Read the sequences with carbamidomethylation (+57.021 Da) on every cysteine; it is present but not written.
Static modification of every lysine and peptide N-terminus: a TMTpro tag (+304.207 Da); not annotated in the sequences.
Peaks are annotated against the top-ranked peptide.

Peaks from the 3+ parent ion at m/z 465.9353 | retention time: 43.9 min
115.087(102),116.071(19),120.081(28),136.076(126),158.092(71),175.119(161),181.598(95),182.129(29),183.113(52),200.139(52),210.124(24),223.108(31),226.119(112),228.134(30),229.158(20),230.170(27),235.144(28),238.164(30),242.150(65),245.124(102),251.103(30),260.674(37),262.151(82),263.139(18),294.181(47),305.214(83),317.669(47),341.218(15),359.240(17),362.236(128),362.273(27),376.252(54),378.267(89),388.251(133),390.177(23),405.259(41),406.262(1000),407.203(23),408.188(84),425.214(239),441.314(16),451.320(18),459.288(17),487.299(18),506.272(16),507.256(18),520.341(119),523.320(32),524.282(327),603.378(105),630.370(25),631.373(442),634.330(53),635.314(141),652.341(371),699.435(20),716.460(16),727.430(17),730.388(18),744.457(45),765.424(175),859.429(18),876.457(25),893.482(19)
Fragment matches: Imm-Y 136.076 | y1-NH3 158.092 | y1 175.119 | internal QV-CO 200.139 | internal YS-CO 223.108 | internal PQ 226.119 | internal QV 228.134 | internal VY-CO 235.144 | internal QI 242.150 | y2-NH3 245.124 | internal YS 251.103 | y2 262.151 | internal VY 263.139 | intact tag 305.214 | y5-H2O²⁺ 317.669 | internal IQV 341.218 | a1 378.267 | b1 406.262 | y3-H2O 407.203 | y3-NH3 408.188 | y3 425.214 | y4-H2O 506.272 | y4-NH3 507.256 | y4 524.282 | a3 603.378 | b3 631.373 | y5-H2O 634.330 | y5-NH3 635.314 | y5 652.341 | a4 716.460 | b4-NH3 727.430 | b4 744.457 | y6 765.424 | y7-NH3 876.457 | y7 893.482
Ranked matches:
1. TPQIQVYSR, 99%
Calculated monoisotopic mass: 1394.7843 Da; Cleavages seen: 8 of 8; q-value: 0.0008; Protein match: Beta-2-microglobulin (B2m, P01887); Location: 24-32; Taxon: Mus musculus; Order not fixed by the main ion series: none

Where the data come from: Species: Mus musculus. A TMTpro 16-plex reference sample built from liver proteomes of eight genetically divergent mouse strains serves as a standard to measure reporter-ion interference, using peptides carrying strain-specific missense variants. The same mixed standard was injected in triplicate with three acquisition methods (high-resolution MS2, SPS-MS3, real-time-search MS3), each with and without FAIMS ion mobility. Conditions of this sample: material: liver; mixed channels: liver from 8 mouse strains (129S1/SvImJ, A/J, C57BL/6J, CAST/EiJ, NOD/ShiLtJ, NZO/HlLtJ, PWK/PhJ, WSB/EiJ). Protein digestion was performed with trypsin. Acquisition: HCD on Orbitrap Eclipse.